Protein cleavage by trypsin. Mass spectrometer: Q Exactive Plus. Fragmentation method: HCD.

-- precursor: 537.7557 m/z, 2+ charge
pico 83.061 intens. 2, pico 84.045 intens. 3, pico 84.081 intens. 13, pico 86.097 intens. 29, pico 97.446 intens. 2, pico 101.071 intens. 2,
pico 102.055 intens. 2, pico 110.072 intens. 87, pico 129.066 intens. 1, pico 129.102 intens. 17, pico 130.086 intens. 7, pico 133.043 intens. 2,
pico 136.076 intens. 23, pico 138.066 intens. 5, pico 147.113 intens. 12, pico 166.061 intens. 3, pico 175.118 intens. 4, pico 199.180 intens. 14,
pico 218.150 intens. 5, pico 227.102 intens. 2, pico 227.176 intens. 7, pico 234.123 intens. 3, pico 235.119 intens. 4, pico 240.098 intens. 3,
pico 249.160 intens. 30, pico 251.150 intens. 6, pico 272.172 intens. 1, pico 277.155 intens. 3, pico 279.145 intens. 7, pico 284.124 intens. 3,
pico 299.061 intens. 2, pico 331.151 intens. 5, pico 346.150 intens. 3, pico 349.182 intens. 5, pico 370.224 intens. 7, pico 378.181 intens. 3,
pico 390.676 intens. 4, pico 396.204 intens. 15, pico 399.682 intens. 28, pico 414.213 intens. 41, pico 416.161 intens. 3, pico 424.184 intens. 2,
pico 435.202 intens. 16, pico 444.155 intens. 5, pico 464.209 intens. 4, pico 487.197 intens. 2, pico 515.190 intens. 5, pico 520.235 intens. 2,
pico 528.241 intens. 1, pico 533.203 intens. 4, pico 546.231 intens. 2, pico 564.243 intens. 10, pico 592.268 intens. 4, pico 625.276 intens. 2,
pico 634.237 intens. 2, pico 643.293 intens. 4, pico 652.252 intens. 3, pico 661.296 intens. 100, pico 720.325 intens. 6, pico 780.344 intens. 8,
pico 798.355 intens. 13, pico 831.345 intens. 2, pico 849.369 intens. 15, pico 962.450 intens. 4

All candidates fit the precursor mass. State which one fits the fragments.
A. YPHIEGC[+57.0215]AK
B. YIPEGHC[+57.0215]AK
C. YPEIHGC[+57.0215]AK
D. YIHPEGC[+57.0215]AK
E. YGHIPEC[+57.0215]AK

D
b and y ions matched: 5 for A, 6 for B, 4 for C, 11 for D and 3 for E.

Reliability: 99%
Peaks accounted for: 147.113: y1+, 218.150: y2+, 378.181: y3+, 435.202: y4+, 564.243: y5+, 661.296: y6+, 331.151: y6++, 798.355: y7+, 399.682: y7++, 277.155: b2+, 414.213: b3+, 129.102: y1-H2O+, 130.086: y1-NH3+, 546.231: y5-H2O+, 780.344: y7-H2O+, 390.676: y7-H2O++, 396.204: b3-H2O+, 249.160: a2+, 227.102: int PE, 235.119: int HP, 251.150: int IH, 284.124: int PEG, 444.155: int PEGC[+57.0215], 515.190: int PEGC[+57.0215]A, 84.045: immonium E-H2O, 84.081: immonium K-NH3, 86.097: immonium L/I, 102.055: immonium E, 110.072: immonium H, 133.043: immonium C(cam), 136.076: immonium Y